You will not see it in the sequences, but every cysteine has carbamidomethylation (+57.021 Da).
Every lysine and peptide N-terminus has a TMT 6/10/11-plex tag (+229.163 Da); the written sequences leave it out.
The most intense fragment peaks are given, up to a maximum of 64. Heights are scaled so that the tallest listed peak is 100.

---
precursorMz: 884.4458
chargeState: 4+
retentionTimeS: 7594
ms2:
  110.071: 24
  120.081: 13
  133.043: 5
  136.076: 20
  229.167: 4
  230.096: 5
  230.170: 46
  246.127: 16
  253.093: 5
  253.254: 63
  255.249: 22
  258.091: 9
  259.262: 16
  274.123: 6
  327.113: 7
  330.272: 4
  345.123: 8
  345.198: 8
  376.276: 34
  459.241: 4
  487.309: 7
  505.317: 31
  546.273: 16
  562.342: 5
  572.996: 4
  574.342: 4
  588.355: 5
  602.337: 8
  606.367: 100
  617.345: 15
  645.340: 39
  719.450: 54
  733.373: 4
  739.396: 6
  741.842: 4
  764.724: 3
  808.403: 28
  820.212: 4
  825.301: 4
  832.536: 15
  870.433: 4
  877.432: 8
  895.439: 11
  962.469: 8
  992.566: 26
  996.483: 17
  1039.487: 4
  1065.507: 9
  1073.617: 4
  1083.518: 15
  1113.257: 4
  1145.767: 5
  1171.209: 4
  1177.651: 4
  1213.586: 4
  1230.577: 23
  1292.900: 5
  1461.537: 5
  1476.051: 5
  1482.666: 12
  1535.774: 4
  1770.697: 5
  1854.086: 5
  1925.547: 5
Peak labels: imm(H) = 110.071, imm(F) = 120.081, imm(C(cam)) = 133.043, imm(Y) = 136.076, internal PC-CO = 230.096, whole tag = 230.170, internal CL-CO = 246.127, internal HD = 253.093, internal PC = 258.091, internal CL = 274.123, internal PCS-H2O = 327.113, internal PCS = 345.123, b_1 = 345.198, y_1 = 376.276, b_2 = 459.241, y_2-H2O = 487.309, y_2 = 505.317, b_3 = 546.273, y_3-H2O = 588.355, internal DKE = 602.337, y_3 = 606.367, a_4 = 617.345, b_4 = 645.340, y_4 = 719.450, internal DKEM = 733.373, internal HDKE = 739.396, b_11 2+ = 741.842, b_5 = 808.403, y_5 = 832.536, b_6-H2O = 877.432, b_6 = 895.439, y_6 = 992.566, b_7 = 996.483, b_8-H2O = 1065.507, y_7-H2O = 1073.617, b_8 = 1083.518, b_9 = 1230.577, b_11 = 1482.666
Best hit: DNSVYSTSFHDKEMPCSVCLITEK (prob. 0.99)
PTMs: only the fixed ones; Molecular formula: C144[13C]12H247N34[15N]3O49S3; Monoisotopic mass: 3533.7449 Da; Mass error: +2.6 ppm; Explained intensity: 77%; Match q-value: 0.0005

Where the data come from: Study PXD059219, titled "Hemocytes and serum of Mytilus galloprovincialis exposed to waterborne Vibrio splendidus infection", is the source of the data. The sample analysed here came from Mytilus galloprovincialis. Sample conditions: run type: fraction series; material: hemocytes; tmt mix: 5 control and 5 Vibrio splendidus infected pools; fraction: high pH fraction 6. Digestion of the proteins employed trypsin. Instrument: LTQ Orbitrap Elite.